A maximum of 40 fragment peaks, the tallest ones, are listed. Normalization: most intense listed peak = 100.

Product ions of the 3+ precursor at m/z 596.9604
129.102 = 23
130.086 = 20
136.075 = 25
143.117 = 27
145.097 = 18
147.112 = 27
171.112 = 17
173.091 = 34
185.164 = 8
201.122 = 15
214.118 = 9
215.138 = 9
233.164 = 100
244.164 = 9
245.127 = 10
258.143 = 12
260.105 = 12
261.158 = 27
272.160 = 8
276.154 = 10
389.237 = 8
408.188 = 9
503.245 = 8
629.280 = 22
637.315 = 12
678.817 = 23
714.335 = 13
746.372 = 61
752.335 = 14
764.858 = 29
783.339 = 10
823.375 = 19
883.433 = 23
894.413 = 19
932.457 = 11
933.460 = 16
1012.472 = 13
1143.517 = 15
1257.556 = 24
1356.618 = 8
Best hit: FLTAVNMEHPEMLEK (99%)
Modified residues: none
Molecular formula: C79H125N19O24S2
Calculated mass: 1787.8586 Da
Precursor error: +0.4 ppm
Matched intensity: 75%
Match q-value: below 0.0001
Protein: Glutathione S-transferase kappa (GSTK1, A0A8C0Q483)
Protein positions: 102-116
Organism: Canis lupus
Measured neutral mass: 1787.859 Da
Residues whose order the peaks leave open: F1-L2, P10-M12
Peaks accounted for: 147.112 y1 +K | 276.154 y2 +E | 389.237 y3 +L | 746.372 y6 +PEM | 883.433 y7 +H | 1012.472 y8 +E | 1143.517 y9 +M | 1257.556 y10 +N | 629.280 y10++ | 1356.618 y11 +V | 678.817 y11++ | 714.335 y12++ +A | 764.858 y13++ +T | 261.158 b2 +FL | 129.102 y1-H2O | 130.086 y1-NH3 | 258.143 y2-H2O | 233.164 a2 | 143.117 int(AV-CO) | 145.097 int(TA-CO) | 171.112 int(AV) | 173.091 int(TA) | 214.118 int(VN) | 215.138 int(LT) | 272.160 int(TAV)

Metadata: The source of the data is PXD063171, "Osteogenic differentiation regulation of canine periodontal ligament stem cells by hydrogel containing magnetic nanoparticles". This one is from Canis lupus lupus. The study tests whether an injectable silk fibroin hydrogel containing magnetic nanohydroxyapatite and/or osteogenic growth peptide promotes osteogenic differentiation of canine periodontal ligament stem cells. Proteomics of cells cultured with the different hydrogel formulations was used to identify the signalling pathways involved. Recorded for this sample: material: periodontal ligament stem cells. Proteolysis: trypsin. Data were collected on Q Exactive.